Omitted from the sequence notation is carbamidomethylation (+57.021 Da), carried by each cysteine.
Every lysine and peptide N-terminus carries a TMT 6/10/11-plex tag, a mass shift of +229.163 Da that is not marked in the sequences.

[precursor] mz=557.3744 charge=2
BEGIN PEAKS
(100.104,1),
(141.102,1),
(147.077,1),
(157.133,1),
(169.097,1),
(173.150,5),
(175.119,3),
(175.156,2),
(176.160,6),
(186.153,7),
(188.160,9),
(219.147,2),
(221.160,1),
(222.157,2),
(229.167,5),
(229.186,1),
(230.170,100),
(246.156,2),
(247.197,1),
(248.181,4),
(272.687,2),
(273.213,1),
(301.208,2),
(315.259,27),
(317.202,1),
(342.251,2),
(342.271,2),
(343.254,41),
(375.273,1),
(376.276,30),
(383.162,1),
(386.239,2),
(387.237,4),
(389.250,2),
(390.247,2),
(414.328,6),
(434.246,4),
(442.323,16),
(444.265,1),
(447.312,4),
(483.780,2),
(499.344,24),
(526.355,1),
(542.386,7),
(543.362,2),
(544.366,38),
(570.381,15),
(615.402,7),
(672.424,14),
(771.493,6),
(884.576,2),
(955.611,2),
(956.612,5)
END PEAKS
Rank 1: LVGAPAK - 99%
Modified residues: only the fixed ones
Theoretical neutral mass: 1112.7323 Da
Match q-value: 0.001
Protein: Heat shock protein 70 (EHUX00137_LOCUS36847, A0A7S3TFW8)
Residues: 28-34
Protein's organism: Emiliania huxleyi
Neutral mass: 1112.734 Da
Order not fixed by the main ion series: none
Fragment matches: 141.102: int(AP-CO); 169.097: int(AP); 230.170: whole tag; 315.259: a1; 343.254: b1; 376.276: y1; 414.328: a2; 442.323: b2; 447.312: y2; 499.344: b3; 526.355: y3-H2O; 542.386: a4; 544.366: y3; 570.381: b4; 615.402: y4; 672.424: y5; 771.493: y6

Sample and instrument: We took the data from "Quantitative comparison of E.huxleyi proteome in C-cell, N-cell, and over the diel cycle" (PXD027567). Sample organism: Emiliania huxleyi. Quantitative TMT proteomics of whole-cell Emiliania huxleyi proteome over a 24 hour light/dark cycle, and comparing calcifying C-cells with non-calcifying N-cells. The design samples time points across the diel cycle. Proteins were subjected to digestion with trypsin. Precursors were fragmented using HCD; instrument: Q Exactive HF.